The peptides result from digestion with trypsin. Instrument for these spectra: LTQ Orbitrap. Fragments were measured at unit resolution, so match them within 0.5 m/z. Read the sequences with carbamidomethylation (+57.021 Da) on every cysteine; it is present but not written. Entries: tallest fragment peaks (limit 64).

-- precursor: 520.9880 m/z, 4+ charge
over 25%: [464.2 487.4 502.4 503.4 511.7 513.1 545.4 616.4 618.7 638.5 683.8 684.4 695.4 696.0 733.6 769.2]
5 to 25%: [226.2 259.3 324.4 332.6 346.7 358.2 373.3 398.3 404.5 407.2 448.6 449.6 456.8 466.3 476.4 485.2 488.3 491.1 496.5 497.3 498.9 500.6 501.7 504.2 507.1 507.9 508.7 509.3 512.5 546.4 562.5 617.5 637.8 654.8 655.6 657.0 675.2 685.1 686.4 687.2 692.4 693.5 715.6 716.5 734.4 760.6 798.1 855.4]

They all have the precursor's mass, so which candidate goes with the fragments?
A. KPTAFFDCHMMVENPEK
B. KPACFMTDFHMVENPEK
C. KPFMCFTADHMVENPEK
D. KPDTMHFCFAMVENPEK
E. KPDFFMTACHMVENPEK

A fits best.

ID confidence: 0.99
Explained peaks:
b2 226.2
y6++ 358.2
y3 373.3
b4 398.3
b7++ 404.5
y11+++ 464.2
y4 487.4
y4 isotope 488.3
y12+++ 513.1
b5 545.4
b5 isotope 546.4
y5 616.4
y5 isotope 617.5
b10++ 618.7
y10++ 637.8
b11++ 683.8
b6 692.4
y11++ 695.4
y6 715.6
y6 isotope 716.5
b12++ 733.6
y12++ 769.2
b13++ 798.1